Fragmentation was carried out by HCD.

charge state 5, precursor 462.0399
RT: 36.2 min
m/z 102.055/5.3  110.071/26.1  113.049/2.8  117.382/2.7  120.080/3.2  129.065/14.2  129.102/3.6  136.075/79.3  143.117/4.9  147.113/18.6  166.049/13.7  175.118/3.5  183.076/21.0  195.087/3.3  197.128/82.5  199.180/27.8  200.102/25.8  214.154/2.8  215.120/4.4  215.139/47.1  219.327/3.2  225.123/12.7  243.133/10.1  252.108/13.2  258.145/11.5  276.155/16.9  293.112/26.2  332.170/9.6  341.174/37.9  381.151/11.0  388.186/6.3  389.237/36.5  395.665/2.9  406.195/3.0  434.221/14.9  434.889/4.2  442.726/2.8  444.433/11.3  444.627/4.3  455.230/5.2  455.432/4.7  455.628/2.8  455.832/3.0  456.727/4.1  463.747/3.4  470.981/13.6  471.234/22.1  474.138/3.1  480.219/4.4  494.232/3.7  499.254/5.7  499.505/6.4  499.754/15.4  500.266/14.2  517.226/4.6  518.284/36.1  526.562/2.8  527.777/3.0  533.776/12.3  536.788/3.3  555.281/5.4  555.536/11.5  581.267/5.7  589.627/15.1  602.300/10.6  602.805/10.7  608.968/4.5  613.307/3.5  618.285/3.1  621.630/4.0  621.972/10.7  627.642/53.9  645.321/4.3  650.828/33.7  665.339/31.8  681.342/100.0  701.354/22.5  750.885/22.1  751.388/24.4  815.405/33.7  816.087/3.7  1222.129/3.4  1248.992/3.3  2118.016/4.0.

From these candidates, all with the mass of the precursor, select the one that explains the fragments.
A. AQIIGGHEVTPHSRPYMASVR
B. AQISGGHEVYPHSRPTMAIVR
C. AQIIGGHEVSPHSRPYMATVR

Answer: A

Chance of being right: 0.99
Fragment assignments: 102.055 -> imm(E), 110.071 -> imm(H), 136.075 -> imm(Y), 175.118 -> y1, 183.076 -> b2-NH3, 200.102 -> b2, 252.108 -> GGH internal, 258.145 -> ASV internal, 381.151 -> GGHE internal, 434.221 -> y11^3, 533.776 -> y9^2, 589.627 -> y15^3, 602.300 -> y10^2, 602.805 -> y10^2 M+1, 627.642 -> y17^3, 650.828 -> y11^2, 665.339 -> y18^3, 701.354 -> y12^2, 750.885 -> y13^2, 751.388 -> y13^2 M+1, 815.405 -> y14^2